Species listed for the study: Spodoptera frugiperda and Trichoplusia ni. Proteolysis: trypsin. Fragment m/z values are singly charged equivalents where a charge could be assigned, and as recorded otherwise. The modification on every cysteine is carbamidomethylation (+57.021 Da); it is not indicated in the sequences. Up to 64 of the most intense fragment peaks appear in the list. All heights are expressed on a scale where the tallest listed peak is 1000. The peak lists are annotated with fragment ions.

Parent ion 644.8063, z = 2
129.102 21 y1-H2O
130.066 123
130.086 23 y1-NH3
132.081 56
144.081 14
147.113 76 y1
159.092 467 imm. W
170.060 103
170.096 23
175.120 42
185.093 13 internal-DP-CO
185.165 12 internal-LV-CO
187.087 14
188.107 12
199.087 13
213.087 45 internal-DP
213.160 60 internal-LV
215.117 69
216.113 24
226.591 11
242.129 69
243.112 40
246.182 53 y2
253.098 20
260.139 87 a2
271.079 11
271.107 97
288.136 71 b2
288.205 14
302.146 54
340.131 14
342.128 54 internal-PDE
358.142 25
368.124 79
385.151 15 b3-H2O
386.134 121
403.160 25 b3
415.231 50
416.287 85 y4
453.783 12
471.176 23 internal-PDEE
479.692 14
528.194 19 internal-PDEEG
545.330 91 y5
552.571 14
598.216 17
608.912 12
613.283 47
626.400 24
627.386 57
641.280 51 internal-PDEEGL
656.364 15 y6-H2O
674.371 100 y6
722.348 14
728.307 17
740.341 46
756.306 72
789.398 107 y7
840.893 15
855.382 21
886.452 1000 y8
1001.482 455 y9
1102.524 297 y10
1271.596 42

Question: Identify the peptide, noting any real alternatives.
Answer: WTDPDEEGLVK
Probability correct: 0.99
Close rivals: none in contention

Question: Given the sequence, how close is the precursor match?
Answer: We calculate m/z 644.8064, so the error is -0.2 ppm.